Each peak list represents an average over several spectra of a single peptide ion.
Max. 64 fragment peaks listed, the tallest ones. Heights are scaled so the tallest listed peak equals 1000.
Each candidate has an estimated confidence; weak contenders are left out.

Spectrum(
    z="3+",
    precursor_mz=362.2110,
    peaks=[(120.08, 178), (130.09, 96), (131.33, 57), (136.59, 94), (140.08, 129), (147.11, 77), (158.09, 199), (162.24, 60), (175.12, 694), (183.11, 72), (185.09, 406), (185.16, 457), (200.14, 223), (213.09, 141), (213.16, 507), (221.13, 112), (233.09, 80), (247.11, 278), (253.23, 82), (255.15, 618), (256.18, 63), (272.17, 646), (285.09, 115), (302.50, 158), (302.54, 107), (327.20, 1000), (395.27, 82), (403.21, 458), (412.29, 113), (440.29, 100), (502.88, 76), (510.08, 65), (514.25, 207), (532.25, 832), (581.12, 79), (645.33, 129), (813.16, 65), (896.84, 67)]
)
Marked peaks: 175.12 = y1 +R | 272.17 = y2 +P | 136.59 = y2++ | 403.21 = y3 +M | 532.25 = y4 +E | 645.33 = y5 +L | 213.16 = b2 +VL | 327.20 = b3 +N | 440.29 = b4 +L | 158.09 = y1-NH3 | 255.15 = y2-NH3 | 514.25 = y4-H2O | 185.16 = a2 | 412.29 = a4
Possible sequences: {"VLNLLEMPR": "99%"}
Calculated monoisotopic mass: 1083.6111 Da
Backbone bonds with an ion: 7 of 8
Species: Escherichia coli
Stretches of unproven order: V1-L2

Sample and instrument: Species of origin: Escherichia coli. Fragmentation: HCD.